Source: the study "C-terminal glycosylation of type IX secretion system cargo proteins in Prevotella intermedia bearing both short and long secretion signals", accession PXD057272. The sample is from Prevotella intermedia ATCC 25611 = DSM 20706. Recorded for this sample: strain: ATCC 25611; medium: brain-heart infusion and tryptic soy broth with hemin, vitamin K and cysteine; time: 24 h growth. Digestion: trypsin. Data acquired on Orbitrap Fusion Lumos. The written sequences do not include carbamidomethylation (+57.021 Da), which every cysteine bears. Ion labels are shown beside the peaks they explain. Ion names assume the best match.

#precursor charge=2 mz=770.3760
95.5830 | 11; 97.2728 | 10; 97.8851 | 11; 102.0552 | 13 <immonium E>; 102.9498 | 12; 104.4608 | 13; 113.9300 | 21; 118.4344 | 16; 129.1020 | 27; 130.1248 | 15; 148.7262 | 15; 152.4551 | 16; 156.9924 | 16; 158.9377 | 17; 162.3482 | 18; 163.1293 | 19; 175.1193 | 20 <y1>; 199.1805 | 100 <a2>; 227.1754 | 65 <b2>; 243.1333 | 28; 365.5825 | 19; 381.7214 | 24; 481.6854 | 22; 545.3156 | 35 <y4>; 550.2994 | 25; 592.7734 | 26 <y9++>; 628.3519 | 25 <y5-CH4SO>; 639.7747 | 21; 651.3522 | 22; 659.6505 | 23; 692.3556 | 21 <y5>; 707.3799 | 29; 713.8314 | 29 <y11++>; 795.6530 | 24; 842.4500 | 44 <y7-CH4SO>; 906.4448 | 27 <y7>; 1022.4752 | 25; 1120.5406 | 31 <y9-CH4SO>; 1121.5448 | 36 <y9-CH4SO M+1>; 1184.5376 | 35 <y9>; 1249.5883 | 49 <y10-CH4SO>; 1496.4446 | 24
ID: LLEYDDVM(ox)NKQR
Assignment confidence: secure, 99%
Mods: oxidation on M8
Monoisotopic mass: 1538.7399 Da
Matched intensity: 51%
Cleavages seen: 7 of 11
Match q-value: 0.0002
Protein match: Protein translocase subunit SecA (secA, A0A0T7APW0)
Residues whose order the peaks leave open: Y4-D5, D6-V7, N9-Q11